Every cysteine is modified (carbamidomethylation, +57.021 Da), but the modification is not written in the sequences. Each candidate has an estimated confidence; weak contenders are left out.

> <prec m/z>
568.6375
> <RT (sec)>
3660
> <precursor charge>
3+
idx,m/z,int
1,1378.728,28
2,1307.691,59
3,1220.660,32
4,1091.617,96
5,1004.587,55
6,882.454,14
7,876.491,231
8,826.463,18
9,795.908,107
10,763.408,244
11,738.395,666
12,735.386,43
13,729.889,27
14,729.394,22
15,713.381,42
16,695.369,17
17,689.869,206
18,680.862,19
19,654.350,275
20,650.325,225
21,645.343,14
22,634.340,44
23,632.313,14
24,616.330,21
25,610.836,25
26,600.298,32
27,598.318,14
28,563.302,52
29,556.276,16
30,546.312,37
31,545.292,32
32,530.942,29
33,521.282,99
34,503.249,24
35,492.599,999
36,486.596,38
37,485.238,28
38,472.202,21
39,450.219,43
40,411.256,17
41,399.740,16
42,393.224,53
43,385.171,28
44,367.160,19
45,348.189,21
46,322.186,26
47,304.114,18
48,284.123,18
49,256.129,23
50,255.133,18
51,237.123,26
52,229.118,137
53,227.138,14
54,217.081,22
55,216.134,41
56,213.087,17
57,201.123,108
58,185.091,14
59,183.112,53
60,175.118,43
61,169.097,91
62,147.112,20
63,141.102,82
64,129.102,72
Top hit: IDPASESKLIEQAFR (almost certain, 99%)
PTMs: none
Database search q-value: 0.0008
Source protein: Forkhead box protein K2 (FOXK2, Q01167)
Taxon: Homo sapiens
Precursor neutral mass: 1702.891 Da
Residues whose order the peaks leave open: none
Labelled peaks: [(175.118, "y1"), (322.186, "y2"), (393.224, "y3"), (521.282, "y4"), (650.325, "y5"), (763.408, "y6"), (876.491, "y7"), (1004.587, "y8"), (1091.617, "y9"), (546.312, "y9^2"), (1220.660, "y10"), (610.836, "y10^2"), (1307.691, "y11"), (654.350, "y11^2"), (1378.728, "y12"), (689.869, "y12^2"), (738.395, "y13^2"), (492.599, "y13^3"), (795.908, "y14^2"), (530.942, "y14^3"), (229.118, "b2"), (632.313, "y5-18"), (645.343, "y11-18^2"), (680.862, "y12-18^2"), (729.394, "y13-18^2"), (201.123, "a2"), (141.102, "int(PA-28)"), (169.097, "int(PA)"), (185.091, "int(DP-28)"), (213.087, "int(DP)"), (216.134, "int(SK)"), (217.081, "int(SE)"), (256.129, "int(PAS)"), (284.123, "int(DPA)"), (304.114, "int(SES)"), (385.171, "int(PASE)"), (472.202, "int(PASES)"), (600.298, "int(PASESK)"), (729.889, "y13-18^2 13C")]

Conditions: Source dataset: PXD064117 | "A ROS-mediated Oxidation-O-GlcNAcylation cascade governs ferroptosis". The sample under study is from Homo sapiens. The study examines how ferroptosis-induced reactive oxygen species oxidise and activate O-GlcNAc transferase (OGT), which O-GlcNAcylates FOXK2 to drive SLC7A11 transcription and ferroptosis resistance in hepatocellular carcinoma. Immunoprecipitated FOXK2 and gel-purified OGT were digested and analysed by LC-MS/MS to map O-GlcNAcylation and oxidation sites. Recorded for this sample: material: immunoprecipitated FOXK2 protein; extract: FOXK2 immunoprecipitation, S-Trap digest. Proteins were cut into peptides with trypsin. Acquisition details: instrument Orbitrap Fusion Lumos, fragmentation HCD.